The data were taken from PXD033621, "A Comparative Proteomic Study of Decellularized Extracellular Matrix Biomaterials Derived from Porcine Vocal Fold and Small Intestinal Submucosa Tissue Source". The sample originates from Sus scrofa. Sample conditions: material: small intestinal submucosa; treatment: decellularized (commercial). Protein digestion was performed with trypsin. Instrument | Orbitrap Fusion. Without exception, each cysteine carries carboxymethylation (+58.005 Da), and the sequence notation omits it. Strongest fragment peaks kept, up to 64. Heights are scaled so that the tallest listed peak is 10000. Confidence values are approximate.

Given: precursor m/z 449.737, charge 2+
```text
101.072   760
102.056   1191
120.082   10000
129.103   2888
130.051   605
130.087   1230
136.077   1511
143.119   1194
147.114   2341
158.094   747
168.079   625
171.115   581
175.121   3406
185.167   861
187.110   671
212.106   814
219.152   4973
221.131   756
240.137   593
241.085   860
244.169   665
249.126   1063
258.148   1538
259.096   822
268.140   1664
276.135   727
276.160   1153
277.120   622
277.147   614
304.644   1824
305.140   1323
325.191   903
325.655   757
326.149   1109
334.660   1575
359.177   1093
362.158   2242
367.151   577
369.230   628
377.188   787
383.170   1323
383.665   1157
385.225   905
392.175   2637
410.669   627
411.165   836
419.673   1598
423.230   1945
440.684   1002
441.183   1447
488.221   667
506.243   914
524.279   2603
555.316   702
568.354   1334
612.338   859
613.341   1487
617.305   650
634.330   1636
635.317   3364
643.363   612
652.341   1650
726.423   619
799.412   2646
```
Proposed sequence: VFQTFEK (99%)
Modifications: none
Chemical formula: C43H63N9O12
Explained intensity: 46%
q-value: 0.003
Peak identities:
```text
101.072   760 [imm(Q)]
102.056   1191 [imm(E)]
120.082   10000 [imm(F)]
129.103   2888 [y1-18]
130.051   605 [n/a]
130.087   1230 [y1-17]
136.077   1511 [n/a]
143.119   1194 [n/a]
147.114   2341 [y1]
158.094   747 [n/a]
168.079   625 [n/a]
171.115   581 [n/a]
175.121   3406 [n/a]
185.167   861 [n/a]
187.110   671 [n/a]
212.106   814 [n/a]
219.152   4973 [a2]
221.131   756 [n/a]
240.137   593 [n/a]
241.085   860 [n/a]
244.169   665 [n/a]
249.126   1063 [n/a]
258.148   1538 [y2-18]
259.096   822 [n/a]
268.140   1664 [n/a]
276.135   727 [n/a]
276.160   1153 [y2]
277.120   622 [n/a]
277.147   614 [n/a]
304.644   1824 [n/a]
305.140   1323 [n/a]
325.191   903 [n/a]
325.655   757 [n/a]
326.149   1109 [n/a]
334.660   1575 [n/a]
359.177   1093 [internal FQT-18]
362.158   2242 [n/a]
367.151   577 [n/a]
369.230   628 [n/a]
377.188   787 [internal FQT]
383.170   1323 [n/a]
383.665   1157 [n/a]
385.225   905 [n/a]
392.175   2637 [n/a]
410.669   627 [n/a]
411.165   836 [n/a]
419.673   1598 [n/a]
423.230   1945 [y3]
440.684   1002 [n/a]
441.183   1447 [n/a]
488.221   667 [n/a]
506.243   914 [n/a]
524.279   2603 [y4]
555.316   702 [n/a]
568.354   1334 [n/a]
612.338   859 [n/a]
613.341   1487 [n/a]
617.305   650 [n/a]
634.330   1636 [y5-18]
635.317   3364 [y5-17]
643.363   612 [n/a]
652.341   1650 [y5]
726.423   619 [n/a]
799.412   2646 [y6]
```